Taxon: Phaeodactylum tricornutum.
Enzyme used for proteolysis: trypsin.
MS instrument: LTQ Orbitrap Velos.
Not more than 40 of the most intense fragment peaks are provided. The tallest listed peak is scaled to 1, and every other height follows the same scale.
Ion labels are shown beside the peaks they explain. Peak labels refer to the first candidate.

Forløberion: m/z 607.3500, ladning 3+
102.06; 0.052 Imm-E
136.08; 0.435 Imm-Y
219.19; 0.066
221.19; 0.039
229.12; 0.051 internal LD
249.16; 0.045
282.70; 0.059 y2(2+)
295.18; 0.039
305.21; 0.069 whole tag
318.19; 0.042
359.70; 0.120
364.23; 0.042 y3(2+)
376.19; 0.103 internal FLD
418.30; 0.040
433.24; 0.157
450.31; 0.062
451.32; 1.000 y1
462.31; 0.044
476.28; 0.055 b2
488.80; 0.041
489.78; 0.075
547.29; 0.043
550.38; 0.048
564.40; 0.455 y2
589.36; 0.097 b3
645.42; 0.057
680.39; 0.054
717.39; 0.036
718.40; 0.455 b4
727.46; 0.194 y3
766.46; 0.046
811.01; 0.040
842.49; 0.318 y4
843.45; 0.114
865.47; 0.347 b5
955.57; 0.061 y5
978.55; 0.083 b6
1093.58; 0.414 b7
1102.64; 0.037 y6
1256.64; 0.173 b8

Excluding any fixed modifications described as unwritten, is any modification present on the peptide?
Yes, an iTRAQ 8-plex tag on the N-terminus and an iTRAQ 8-plex tag on K10.

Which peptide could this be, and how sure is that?
(+304.21)-GNLEFLDYIK(+304.21) (99%)

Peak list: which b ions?
b2, b3, b4, b5, b6, b7 and b8.